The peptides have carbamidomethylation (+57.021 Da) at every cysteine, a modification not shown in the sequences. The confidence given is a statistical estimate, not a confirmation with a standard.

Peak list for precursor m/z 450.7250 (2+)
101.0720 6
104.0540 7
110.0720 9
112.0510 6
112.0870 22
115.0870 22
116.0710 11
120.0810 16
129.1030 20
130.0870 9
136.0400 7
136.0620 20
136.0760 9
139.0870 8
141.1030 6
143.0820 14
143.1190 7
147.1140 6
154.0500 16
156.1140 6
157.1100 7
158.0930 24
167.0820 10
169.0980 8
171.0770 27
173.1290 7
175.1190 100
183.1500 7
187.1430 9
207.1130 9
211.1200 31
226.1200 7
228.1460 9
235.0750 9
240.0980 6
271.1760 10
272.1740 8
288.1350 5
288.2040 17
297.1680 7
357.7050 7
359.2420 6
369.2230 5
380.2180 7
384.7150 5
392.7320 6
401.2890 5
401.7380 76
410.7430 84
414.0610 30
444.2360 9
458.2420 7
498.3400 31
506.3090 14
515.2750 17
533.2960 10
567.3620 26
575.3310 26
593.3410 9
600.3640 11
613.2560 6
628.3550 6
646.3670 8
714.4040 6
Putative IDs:
#1 ARS[Phospho]FAIR (prob. 99%)
Modified residues: phosphorylation on S3 | Molecular formula: C36H62N13O12P | Precursor mass error: -2.7 ppm | Backbone bonds with an ion: 5 of 6 | Protein: non-specific serine/threonine protein kinase (stk-12, Q7S2I4) | Protein positions: 322-328 | Protein's organism: Neurospora crassa | Measured neutral mass: 899.435 Da | Residues whose order the peaks leave open: A1-R2
What each peak is:
101.0720 6 ?
104.0540 7 ?
110.0720 9 ?
112.0510 6 ?
112.0870 22 imm. R-NH3
115.0870 22 ?
116.0710 11 ?
120.0810 16 imm. F
129.1030 20 ?
130.0870 9 ?
136.0400 7 ?
136.0620 20 ?
136.0760 9 ?
139.0870 8 ?
141.1030 6 ?
143.0820 14 ?
143.1190 7 ?
147.1140 6 ?
154.0500 16 ?
156.1140 6 ?
157.1100 7 y1-H2O
158.0930 24 y1-NH3
167.0820 10 ?
169.0980 8 ?
171.0770 27 ?
173.1290 7 ?
175.1190 100 y1
183.1500 7 ?
187.1430 9 ?
207.1130 9 ?
211.1200 31 b2-NH3
226.1200 7 ?
228.1460 9 b2
235.0750 9 ?
240.0980 6 ?
271.1760 10 y2-NH3
272.1740 8 ?
288.1350 5 ?
288.2040 17 y2
297.1680 7 b3-H3PO4
357.7050 7 ?
359.2420 6 y3
369.2230 5 ?
380.2180 7 ?
384.7150 5 ?
392.7320 6 ?
401.2890 5 ?
401.7380 76 parent-H3PO4 2+
410.7430 84 ?
414.0610 30 ?
444.2360 9 b4-H3PO4
458.2420 7 ?
498.3400 31 ?
506.3090 14 y4
515.2750 17 b5-H3PO4
533.2960 10 ?
567.3620 26 ?
575.3310 26 y5-H3PO4
593.3410 9 ?
600.3640 11 ?
613.2560 6 b5
628.3550 6 b6-H3PO4
646.3670 8 ?
714.4040 6 ?

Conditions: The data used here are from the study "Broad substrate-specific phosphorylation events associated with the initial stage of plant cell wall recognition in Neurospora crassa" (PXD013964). Taxon: Neurospora crassa. Experimental condition: strain: FGSC 2489; genotype: wild type; medium: Vogel's salts, pre-grown on 2% sucrose; treatment: D-glucose; dose: 2 mM; time: 2 minute; extract: IMAC phosphopeptide enrichment. The peptides result from digestion with trypsin. The data come from Q Exactive.